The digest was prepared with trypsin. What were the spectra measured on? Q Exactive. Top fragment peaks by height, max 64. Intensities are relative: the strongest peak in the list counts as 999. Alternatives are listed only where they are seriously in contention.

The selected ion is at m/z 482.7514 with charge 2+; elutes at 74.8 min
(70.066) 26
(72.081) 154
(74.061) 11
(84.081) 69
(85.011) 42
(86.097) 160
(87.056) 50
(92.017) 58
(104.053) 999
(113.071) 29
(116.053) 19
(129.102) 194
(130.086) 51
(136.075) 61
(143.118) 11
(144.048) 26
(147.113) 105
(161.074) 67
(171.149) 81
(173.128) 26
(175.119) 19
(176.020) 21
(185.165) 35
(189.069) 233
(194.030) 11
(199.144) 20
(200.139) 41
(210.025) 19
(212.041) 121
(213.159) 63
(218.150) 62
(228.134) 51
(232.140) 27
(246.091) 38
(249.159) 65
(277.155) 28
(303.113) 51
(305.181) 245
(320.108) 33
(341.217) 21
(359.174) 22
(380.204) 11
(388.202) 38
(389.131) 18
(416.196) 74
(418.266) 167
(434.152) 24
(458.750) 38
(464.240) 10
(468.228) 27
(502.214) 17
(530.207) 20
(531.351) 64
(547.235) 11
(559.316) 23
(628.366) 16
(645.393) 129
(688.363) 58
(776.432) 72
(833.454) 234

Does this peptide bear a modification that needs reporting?
No, none to report.

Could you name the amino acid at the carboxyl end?
Lysine, written K.

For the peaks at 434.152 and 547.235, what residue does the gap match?
The gap equals 113.083 and corresponds to leucine or isoleucine (L/I), which has a residue mass of 113.084.

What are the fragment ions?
[(147.113, "y1"), (218.150, "y2"), (305.181, "y3"), (418.266, "y4"), (531.351, "y5"), (645.393, "y6"), (776.432, "y7"), (833.454, "y8"), (189.069, "b2"), (320.108, "b3"), (434.152, "b4"), (547.235, "b5"), (129.102, "y1-H2O"), (130.086, "y1-NH3"), (200.139, "y2-H2O"), (628.366, "y6-NH3"), (380.204, "y7-NH3^2"), (530.207, "b5-NH3"), (161.074, "a2"), (228.134, "int(NI)"), (246.091, "int(MN)"), (303.113, "int(GMN)"), (341.217, "int(NII)"), (359.174, "int(MNI)"), (416.196, "int(GMNI)"), (84.081, "imm. K-NH3"), (86.097, "imm. L/I"), (87.056, "imm. N"), (104.053, "imm. M")]

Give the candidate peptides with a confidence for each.
MGMNIISAK [99%]